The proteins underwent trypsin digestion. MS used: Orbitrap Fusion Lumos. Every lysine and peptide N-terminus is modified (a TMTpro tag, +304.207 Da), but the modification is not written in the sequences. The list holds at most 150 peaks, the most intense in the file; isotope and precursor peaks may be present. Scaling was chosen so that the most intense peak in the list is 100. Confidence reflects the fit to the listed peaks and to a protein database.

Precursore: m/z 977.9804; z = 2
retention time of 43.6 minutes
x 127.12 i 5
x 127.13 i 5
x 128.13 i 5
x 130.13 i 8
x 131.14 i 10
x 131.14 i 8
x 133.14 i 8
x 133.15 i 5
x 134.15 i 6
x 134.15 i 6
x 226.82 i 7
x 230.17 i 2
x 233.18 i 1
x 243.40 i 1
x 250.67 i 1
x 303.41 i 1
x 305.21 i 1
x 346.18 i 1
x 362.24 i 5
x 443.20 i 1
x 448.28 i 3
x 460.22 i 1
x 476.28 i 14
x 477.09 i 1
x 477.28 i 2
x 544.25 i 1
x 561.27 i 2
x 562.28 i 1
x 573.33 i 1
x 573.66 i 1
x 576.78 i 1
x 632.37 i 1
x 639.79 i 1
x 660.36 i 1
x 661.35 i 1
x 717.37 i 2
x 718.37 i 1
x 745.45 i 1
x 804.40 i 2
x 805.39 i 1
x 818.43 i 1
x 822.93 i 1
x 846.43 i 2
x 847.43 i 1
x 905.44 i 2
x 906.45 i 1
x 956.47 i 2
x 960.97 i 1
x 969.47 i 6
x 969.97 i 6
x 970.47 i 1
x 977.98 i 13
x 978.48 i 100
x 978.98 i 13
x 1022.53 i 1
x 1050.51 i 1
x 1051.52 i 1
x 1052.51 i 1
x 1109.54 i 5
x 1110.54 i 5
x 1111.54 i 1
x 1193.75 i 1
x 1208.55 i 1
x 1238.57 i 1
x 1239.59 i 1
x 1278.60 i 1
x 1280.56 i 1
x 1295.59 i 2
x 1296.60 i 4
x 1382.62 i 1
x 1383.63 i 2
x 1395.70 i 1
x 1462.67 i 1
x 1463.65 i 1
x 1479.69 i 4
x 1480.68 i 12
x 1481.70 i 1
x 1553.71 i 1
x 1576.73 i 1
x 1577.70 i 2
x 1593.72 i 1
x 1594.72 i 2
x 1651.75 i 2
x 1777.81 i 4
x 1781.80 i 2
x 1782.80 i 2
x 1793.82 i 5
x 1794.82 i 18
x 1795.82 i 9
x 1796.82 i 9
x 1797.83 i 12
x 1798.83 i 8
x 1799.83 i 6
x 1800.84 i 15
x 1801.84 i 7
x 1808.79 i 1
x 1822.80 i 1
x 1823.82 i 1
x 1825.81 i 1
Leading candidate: GNPSGEGFTSGVTNNGR - 99%
Modified residues: only the fixed ones | Error: -0.1 ppm | Cleavages seen: 11 of 16 | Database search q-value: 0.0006 | Specificity: one end was not made by the enzyme | Order taken from the database: G5-E6, G7-F8, G11-V12, N15-R17
Assigned peaks: 346.18 is y3; 460.22 is y4; 561.27 is y5; 717.37 is y7; 804.40 is y8; 905.44 is y9; 1109.54 is y11; 1295.59 is y13; 1382.62 is y14; 1479.69 is y15; 1593.72 is y16; 362.24 is b1; 476.28 is b2; 573.33 is b3; 660.36 is b4; 846.43 is b6; 1050.51 is b8; 443.20 is y4-NH3; 544.25 is y5-NH3; 639.79 is y13-NH3++; 1278.60 is b11-NH3; 448.28 is a2; 632.37 is a4; 818.43 is a6; 1022.53 is a8; 969.47 is precursor-NH3++; 977.98 is precursor++; 305.21 is whole tag; 127.12 is tag reporter; 127.13 is tag reporter; 128.13 is tag reporter; 130.13 is tag reporter; 131.14 is tag reporter; 131.14 is tag reporter; 133.14 is tag reporter; 133.15 is tag reporter; 134.15 is tag reporter; 134.15 is tag reporter; 477.28 is b2 isotope; 562.28 is y5 isotope; 718.37 is y7 isotope; 847.43 is b6 isotope; 906.45 is y9 isotope; 969.97 is precursor-NH3++ isotope; 970.47 is precursor-NH3++ 2nd isotope; 1051.52 is b8 isotope; 1052.51 is b8 2nd isotope; 1110.54 is y11 isotope; 1111.54 is y11 2nd isotope